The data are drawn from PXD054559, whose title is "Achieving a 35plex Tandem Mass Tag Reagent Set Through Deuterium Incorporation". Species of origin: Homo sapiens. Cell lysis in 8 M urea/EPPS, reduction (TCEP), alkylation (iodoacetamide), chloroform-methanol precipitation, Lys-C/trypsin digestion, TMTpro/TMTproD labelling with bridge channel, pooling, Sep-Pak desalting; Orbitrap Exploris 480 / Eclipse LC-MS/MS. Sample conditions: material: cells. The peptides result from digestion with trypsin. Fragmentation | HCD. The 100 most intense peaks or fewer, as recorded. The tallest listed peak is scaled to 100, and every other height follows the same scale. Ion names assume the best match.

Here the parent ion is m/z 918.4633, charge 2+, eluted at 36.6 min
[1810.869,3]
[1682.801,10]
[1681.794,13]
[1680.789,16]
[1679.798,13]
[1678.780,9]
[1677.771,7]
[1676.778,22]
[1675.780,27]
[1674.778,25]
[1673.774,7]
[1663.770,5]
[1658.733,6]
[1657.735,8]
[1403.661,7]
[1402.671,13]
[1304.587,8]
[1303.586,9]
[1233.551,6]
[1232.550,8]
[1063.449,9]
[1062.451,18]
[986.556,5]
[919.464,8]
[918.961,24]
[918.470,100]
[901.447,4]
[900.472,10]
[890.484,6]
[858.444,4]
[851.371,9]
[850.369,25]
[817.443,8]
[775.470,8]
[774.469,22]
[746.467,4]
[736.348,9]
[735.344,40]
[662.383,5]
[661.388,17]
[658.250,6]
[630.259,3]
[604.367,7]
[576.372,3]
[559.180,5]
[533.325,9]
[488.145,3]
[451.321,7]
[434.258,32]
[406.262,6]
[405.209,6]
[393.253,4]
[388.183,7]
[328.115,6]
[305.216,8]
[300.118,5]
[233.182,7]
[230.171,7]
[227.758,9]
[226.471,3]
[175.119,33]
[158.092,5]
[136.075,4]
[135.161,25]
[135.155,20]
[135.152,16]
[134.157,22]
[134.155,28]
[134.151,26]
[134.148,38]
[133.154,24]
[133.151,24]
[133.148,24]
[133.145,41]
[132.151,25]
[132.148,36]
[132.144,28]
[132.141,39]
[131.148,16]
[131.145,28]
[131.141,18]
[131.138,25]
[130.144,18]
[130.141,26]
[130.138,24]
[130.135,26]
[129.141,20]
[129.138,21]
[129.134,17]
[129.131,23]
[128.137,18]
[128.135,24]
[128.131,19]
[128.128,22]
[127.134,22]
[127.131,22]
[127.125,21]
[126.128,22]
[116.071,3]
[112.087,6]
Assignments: y1 = 175.119 | y3 = 405.209 | y6 = 735.344 | y7 = 850.369 | y9 = 1062.451 | y11 = 1232.550 | y12 = 1303.586 | y13 = 1402.671 | b1 = 434.258 | b2 = 533.325 | b3 = 604.367 | b4 = 661.388 | b5 = 774.469 | b7 = 986.556 | y1-NH3 = 158.092 | y3-NH3 = 388.183 | a1 = 406.262 | a3 = 576.372 | internal PDD = 328.115 | internal PDDC(+57.02) = 488.145 | internal PDDC(+57.02)A = 559.180 | internal PDDC(+57.02)AV = 658.250 | immonium R-NH3 = 112.087 | intact tag = 305.216 | reporter ion = 126.128 | reporter ion = 127.125 | reporter ion = 127.131 | reporter ion = 127.134 | reporter ion = 128.128 | reporter ion = 128.131 | reporter ion = 128.135 | reporter ion = 128.137 | reporter ion = 129.131 | reporter ion = 129.134 | reporter ion = 129.138 | reporter ion = 129.141 | reporter ion = 130.135 | reporter ion = 130.138 | reporter ion = 130.141 | reporter ion = 130.144 | reporter ion = 131.138 | reporter ion = 131.141 | reporter ion = 131.145 | reporter ion = 131.148 | reporter ion = 132.141 | reporter ion = 132.144 | reporter ion = 132.148 | reporter ion = 132.151 | reporter ion = 133.145 | reporter ion = 133.148 | reporter ion = 133.151 | reporter ion = 133.154 | reporter ion = 134.148 | reporter ion = 134.151 | reporter ion = 134.155 | reporter ion = 134.157 | reporter ion = 135.152 | reporter ion = 135.155 | reporter ion = 135.161 | y6 isotope = 736.348 | b5 isotope = 775.470 | y7 isotope = 851.371 | y9 isotope = 1063.449 | y11 isotope = 1233.551 | y12 isotope = 1304.587
Putative peptide: (+304.21)-EVAGLPDDC(+57.02)AVTER (confidence 99%)
Modifications: a TMTpro tag on the N-terminus and carbamidomethylation on C9; Elemental formula: C70[13C]7H127N19[15N]2O28S; Explained intensity: 75%; Bonds covered: 9 of 13; Organism: Homo sapiens; Precursor neutral mass: 1834.912 Da; Order not shown by the fragments: P6-D7, C9-V11, T12-E13